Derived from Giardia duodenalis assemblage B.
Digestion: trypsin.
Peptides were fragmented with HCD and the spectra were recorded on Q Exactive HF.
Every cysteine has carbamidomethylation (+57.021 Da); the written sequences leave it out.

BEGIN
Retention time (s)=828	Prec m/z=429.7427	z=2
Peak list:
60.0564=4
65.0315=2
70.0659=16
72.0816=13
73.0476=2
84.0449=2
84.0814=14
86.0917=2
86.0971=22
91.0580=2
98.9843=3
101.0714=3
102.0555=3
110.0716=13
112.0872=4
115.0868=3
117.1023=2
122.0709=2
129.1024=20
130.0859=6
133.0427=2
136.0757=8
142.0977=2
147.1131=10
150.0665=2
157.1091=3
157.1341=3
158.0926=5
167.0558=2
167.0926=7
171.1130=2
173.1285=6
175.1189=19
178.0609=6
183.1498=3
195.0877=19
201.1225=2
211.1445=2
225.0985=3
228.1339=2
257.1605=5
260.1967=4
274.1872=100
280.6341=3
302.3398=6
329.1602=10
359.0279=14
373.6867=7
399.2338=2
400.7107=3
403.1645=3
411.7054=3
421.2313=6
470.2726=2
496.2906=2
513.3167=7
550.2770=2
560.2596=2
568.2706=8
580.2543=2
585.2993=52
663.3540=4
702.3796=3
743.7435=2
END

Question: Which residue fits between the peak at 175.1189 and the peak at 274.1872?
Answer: The spacing comes out at 99.0683. That corresponds to valine (V), residue mass 99.0684.

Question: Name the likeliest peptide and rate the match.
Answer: RLEADVR (firm, 99%)

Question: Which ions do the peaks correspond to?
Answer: y1 175.1189, y2 274.1872, y6 702.3796, b3 399.2338, b4 470.2726, b5 585.2993, y1-H2O 157.1091, y1-NH3 158.0926, y2-NH3 257.1605, b5-NH3 568.2706, prec-NH3++ 421.2313, V immonium 72.0816, E-H2O immonium 84.0449, L/I immonium 86.0971, E immonium 102.0555, R-NH3 immonium 112.0872

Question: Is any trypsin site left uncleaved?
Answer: Total missed: 1 (after R1).